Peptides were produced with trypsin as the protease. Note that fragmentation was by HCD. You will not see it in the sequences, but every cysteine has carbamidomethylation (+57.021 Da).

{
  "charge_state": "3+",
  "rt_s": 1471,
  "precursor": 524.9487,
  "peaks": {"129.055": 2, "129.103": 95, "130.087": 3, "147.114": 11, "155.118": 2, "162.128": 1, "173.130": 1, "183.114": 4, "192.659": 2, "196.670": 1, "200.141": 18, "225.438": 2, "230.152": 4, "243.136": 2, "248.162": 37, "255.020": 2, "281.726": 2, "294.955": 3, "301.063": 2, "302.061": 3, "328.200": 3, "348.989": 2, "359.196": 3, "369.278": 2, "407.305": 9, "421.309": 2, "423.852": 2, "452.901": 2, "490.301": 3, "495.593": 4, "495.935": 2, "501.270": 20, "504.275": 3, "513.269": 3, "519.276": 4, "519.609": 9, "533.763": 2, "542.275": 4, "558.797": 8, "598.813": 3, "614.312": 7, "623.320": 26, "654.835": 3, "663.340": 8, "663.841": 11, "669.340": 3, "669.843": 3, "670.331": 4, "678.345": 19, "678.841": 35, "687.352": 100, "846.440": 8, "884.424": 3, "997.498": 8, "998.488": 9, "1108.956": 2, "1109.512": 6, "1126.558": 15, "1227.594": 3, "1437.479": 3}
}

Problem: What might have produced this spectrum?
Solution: AKQENRPQMLETK (firm)

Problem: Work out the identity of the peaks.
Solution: 147.114 -> y1, 248.162 -> y2, 846.440 -> y7, 558.797 -> y9++, 623.320 -> y10++, 687.352 -> y11++, 501.270 -> y12+++, 200.141 -> b2, 328.200 -> b3, 542.275 -> b9++, 598.813 -> b10++, 663.340 -> b11++, 129.103 -> y1-H2O, 130.087 -> y1-NH3, 230.152 -> y2-H2O, 359.196 -> y3-H2O, 614.312 -> y10-H2O++, 678.345 -> y11-H2O++, 678.841 -> y11-NH3++, 183.114 -> b2-NH3, 533.763 -> b9-NH3++, 519.276 -> p-NH3+++, 243.136 -> internal LE, 663.841 -> b11++ 13C